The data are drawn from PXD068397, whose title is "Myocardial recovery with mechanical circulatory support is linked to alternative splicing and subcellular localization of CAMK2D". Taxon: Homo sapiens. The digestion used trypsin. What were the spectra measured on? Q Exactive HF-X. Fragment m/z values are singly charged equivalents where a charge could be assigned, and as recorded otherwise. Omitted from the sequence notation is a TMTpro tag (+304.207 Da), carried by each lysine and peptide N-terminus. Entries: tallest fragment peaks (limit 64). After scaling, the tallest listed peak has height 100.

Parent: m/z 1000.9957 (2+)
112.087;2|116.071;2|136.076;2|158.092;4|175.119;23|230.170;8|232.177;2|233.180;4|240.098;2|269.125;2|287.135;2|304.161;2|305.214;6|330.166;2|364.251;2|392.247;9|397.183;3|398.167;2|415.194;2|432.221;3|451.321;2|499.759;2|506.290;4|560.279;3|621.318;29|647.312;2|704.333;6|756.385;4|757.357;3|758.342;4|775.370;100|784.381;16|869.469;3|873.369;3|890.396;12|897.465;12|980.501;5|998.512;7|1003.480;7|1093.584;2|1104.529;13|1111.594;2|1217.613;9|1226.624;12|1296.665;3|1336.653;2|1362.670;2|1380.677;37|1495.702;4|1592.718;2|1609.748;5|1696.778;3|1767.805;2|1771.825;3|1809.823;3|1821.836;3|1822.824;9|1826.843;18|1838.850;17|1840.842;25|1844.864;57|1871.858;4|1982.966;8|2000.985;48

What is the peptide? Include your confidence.
SNDYLTLN(deam)AGSQQER (99%)

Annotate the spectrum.
775.37 y7 | 2000.99 precursor | 1380.68 y12 | 621.32 b3 | 175.12 y1 | 784.38 b4 | 1104.53 y10 | 890.40 y8 | 897.47 b5 | 1226.62 b8 | 392.25 b1 | 1217.61 y11 | 998.51 b6 | 1003.48 y9 | 305.21 intact tag | 704.33 y6 | 1609.75 y14 | 980.50 b6-H2O | 1495.70 y13 | 758.34 y7-NH3 | 158.09 y1-NH3 | 506.29 b2 | 756.39 a4 | 873.37 y8-NH3 | 432.22 y3 | 757.36 y7-H2O | 560.28 y4 | 869.47 a5 | 415.19 y3-NH3 | 1111.59 b7 | 304.16 y2 | 364.25 a1 | 1093.58 b7-H2O | 647.31 y5 | 112.09 R-NH3 immonium | 1592.72 y14-NH3 | 1362.67 y12-H2O | 287.14 y2-NH3 | 330.17 int(TLN(deam)) | 136.08 Y immonium

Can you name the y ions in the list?
y1, y2, y3, y4, y5, y6, y7, y8, y9, y10, y11, y12, y13 and y14.

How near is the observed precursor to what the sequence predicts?
The calculated value is m/z 1000.9959, and the resulting error is -0.2 ppm.

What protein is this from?
Muscular LMNA-interacting protein (MLIP, Q5VWP3), residues 87 to 101.